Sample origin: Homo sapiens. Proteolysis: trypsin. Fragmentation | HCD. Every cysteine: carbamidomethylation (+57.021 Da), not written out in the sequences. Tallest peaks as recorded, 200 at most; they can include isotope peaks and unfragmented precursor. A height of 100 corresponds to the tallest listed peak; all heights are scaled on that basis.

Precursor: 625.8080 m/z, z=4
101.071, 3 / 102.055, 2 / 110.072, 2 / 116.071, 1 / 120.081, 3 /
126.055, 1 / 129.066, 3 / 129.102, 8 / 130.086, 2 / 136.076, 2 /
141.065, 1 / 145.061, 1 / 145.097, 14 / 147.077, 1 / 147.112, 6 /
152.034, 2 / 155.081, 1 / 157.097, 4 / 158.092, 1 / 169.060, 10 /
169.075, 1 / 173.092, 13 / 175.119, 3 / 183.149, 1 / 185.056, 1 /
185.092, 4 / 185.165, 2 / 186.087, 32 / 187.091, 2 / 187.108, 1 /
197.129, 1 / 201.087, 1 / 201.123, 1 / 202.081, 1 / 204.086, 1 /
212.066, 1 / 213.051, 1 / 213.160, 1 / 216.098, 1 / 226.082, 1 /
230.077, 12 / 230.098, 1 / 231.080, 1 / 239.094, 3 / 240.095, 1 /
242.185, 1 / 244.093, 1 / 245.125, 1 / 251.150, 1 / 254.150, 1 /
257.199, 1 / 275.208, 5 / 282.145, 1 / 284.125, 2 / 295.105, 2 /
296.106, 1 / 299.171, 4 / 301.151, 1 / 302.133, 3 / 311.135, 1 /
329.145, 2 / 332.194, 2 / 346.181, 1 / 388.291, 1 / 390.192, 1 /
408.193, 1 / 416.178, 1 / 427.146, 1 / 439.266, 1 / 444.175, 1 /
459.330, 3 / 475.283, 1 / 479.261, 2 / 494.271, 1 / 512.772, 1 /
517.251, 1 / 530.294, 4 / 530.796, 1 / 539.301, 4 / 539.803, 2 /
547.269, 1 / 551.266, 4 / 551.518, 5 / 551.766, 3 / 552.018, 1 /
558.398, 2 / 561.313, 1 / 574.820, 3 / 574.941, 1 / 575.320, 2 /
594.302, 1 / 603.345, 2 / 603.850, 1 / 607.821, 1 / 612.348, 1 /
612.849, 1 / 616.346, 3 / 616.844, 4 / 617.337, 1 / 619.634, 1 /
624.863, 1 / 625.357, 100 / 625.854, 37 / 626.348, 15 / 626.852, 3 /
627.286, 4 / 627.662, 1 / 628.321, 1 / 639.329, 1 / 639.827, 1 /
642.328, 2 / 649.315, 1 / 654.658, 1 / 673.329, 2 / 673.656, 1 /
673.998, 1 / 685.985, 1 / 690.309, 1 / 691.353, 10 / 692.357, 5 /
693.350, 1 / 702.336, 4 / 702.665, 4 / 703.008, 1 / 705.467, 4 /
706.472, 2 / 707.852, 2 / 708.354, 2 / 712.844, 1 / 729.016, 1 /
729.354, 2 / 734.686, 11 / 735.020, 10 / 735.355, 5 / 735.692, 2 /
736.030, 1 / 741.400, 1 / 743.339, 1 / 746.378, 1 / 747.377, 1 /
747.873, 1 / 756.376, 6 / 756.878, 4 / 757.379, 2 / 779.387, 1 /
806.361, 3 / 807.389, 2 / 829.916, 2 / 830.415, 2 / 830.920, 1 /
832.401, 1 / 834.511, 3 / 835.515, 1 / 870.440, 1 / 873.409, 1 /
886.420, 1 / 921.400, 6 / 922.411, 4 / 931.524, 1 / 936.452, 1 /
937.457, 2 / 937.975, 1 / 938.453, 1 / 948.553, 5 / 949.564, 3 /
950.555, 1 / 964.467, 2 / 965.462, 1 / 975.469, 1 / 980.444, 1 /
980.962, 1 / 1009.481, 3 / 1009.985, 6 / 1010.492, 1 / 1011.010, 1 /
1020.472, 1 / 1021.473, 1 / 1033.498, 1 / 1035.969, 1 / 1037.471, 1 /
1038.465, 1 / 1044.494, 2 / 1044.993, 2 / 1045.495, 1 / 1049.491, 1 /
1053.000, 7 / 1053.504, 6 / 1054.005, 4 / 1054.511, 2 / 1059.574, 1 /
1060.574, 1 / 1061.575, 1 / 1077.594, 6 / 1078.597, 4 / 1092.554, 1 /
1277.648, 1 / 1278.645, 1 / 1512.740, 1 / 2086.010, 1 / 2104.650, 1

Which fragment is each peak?
b2: 186.087
y20³⁺: 734.686
y20³⁺ isotope: 735.020
b2-NH3: 169.060
y1-H2O: 129.102
y19²⁺: 1053.000
y19²⁺ isotope: 1053.504
y1: 147.112
y13²⁺: 756.376
y18²⁺ isotope: 1009.985
y20³⁺ 2nd isotope: 735.355
y20⁴⁺ isotope: 551.518
y20⁴⁺: 551.266
y13²⁺ isotope: 756.878
y19²⁺ 2nd isotope: 1054.005
b3: 299.171
y19³⁺: 702.336
y19³⁺ isotope: 702.665
y20⁴⁺ 2nd isotope: 551.766
y18²⁺: 1009.481
Q immonium: 101.071
F immonium: 120.081
y14²⁺ isotope: 830.415
y19-NH3²⁺: 1044.494
b2 isotope: 187.091
internal PSGS: 329.145
y20³⁺ 3rd isotope: 735.692
y1-NH3: 130.086
Y immonium: 136.076
y12²⁺: 707.852
y14²⁺: 829.916
y13²⁺ 2nd isotope: 757.379
H immonium: 110.072
y16²⁺: 937.457
y3: 332.194
y19-NH3²⁺ isotope: 1044.993
y5: 642.328
y18³⁺: 673.329
y8: 964.467
y12²⁺ isotope: 708.354
y4: 479.261
y19²⁺ 3rd isotope: 1054.511
a2: 158.092
y11²⁺: 639.329
y18²⁺ 2nd isotope: 1010.492
y17²⁺: 980.962
y11²⁺ isotope: 639.827
y11: 1277.648
y8 isotope: 965.462
y9: 1092.554
y6: 779.387
y11 isotope: 1278.645
y14²⁺ 2nd isotope: 830.920
y19-NH3²⁺ 2nd isotope: 1045.495
y6²⁺: 390.192
y20⁴⁺ 3rd isotope: 552.018
b3-NH3: 282.145
internal PSGSS: 416.178

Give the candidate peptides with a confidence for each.
GQLPSGSSQFPHGQKGQHYFGQK
Estimated probability: 0.99